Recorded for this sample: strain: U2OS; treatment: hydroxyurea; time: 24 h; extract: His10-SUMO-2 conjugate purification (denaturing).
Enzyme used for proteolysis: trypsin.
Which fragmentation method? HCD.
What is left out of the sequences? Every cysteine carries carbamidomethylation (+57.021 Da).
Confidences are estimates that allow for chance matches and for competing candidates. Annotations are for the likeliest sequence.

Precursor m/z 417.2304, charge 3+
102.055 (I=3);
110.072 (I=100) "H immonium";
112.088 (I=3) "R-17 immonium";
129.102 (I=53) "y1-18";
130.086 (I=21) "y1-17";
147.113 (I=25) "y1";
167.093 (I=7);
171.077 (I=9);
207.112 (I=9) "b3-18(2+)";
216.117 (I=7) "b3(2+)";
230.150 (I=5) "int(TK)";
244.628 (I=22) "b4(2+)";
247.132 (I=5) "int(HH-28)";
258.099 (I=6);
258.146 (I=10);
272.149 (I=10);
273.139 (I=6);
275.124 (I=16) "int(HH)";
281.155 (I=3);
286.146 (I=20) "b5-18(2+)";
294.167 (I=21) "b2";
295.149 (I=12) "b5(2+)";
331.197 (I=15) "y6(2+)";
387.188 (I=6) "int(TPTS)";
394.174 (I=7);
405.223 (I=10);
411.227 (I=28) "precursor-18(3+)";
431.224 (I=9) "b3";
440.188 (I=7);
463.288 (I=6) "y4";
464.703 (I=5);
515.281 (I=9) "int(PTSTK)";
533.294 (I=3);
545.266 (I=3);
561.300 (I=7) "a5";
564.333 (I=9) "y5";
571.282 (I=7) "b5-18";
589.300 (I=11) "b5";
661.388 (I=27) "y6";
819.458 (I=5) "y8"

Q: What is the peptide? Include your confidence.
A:
* RHHGTPTSTKK	secure, 99%

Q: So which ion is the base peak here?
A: Identity of m/z 110.072: H immonium - the immonium ion of histidine.

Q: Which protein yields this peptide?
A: BMP-2-inducible protein kinase (BMP2K, Q9NSY1), residues 996 to 1006.

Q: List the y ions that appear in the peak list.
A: y1, y4, y5, y6 and y8.